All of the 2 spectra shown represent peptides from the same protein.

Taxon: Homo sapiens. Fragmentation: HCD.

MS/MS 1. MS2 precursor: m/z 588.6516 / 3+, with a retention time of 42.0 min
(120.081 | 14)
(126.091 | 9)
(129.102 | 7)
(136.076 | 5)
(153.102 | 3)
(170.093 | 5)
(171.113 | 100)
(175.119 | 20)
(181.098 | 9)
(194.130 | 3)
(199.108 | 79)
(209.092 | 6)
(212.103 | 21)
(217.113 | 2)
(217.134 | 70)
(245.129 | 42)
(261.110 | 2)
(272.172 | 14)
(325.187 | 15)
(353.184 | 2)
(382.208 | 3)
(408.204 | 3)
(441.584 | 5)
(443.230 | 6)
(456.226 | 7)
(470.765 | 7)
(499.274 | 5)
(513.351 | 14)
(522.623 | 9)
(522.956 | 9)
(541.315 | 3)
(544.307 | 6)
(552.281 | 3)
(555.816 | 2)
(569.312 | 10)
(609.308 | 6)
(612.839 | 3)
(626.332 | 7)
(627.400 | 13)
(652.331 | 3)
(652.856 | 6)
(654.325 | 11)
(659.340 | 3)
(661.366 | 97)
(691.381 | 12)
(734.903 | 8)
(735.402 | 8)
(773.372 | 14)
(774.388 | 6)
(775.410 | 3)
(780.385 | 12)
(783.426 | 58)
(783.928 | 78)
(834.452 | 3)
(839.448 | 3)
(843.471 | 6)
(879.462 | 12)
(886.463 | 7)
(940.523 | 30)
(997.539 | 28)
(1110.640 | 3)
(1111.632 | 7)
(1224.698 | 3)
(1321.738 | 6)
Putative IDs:
1. PTPFPNLGPSENPLKR (0.99)
Fragment ions:
- imm(F), 120.081
- a(2), 171.113
- y(1), 175.119
- b(2)-H2O, 181.098
- b(2), 199.108
- int PN, 212.103
- int PF-CO, 217.134
- int PF, 245.129
- int PNL, 325.187
- int PNLG, 382.208
- b(4), 443.230
- int PFPN, 456.226
- y(8)++, 470.765
- y(9)++, 499.274
- y(4), 513.351
- y(14)+++, 522.623
- y(14)+++ iso1, 522.956
- y(10)++, 555.816
- int PFPNL, 569.312
- y(11)++, 612.839
- a(6), 626.332
- y(5), 627.400
- y(12)-NH3++, 652.856
- b(6), 654.325
- y(12)++, 661.366
- y(13)++, 734.903
- y(13)++ iso1, 735.402
- y(14)++, 783.426
- y(14)++ iso1, 783.928
- y(7), 843.471
- y(8), 940.523
- y(9), 997.539

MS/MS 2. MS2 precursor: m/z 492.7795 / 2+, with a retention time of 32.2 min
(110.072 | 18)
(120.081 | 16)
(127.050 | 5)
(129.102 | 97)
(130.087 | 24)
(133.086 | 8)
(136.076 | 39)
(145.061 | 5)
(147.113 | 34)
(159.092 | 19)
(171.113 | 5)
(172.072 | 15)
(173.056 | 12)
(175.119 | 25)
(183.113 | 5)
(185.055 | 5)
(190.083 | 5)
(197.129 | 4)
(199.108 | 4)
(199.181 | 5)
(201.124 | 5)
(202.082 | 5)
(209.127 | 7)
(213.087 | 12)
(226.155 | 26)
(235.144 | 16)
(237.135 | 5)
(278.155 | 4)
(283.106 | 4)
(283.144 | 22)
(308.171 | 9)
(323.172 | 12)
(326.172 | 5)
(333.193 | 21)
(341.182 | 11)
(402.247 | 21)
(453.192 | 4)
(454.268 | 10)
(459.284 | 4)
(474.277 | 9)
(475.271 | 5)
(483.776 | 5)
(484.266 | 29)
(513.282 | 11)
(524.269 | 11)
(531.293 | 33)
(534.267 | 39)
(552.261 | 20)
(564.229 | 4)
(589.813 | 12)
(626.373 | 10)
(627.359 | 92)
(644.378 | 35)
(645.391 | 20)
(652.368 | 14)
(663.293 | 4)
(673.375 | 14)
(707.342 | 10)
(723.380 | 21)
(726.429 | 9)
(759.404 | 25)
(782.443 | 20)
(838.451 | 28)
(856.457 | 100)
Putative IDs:
1. KPDLPTWK (0.99)
Fragment ions:
- y(1)-H2O, 129.102
- y(1)-NH3, 130.087
- y(1), 147.113
- imm(W), 159.092
- int PT-CO, 171.113
- int PT, 199.108
- b(2)-NH3, 209.127
- int PD, 213.087
- b(2), 226.155
- b(3)-H2O, 323.172
- int PDL, 326.172
- y(2), 333.193
- b(3), 341.182
- b(4), 454.268
- p-H2O++, 483.776
- p-NH3++, 484.266
- y(4)-H2O, 513.282
- int PDLPT, 524.269
- y(4), 531.293
- y(5)-H2O, 626.373
- y(5), 644.378
- b(6), 652.368
- y(6), 759.404
- b(7), 838.451
- y(7), 856.457

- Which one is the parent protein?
  Interferon regulatory factor 3 (IRF3, Q14653).

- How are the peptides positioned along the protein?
  KPDLPTWK (70-77), PTPFPNLGPSENPLKR (179-194).

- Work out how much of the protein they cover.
  24 of 427 residues; coverage 6%.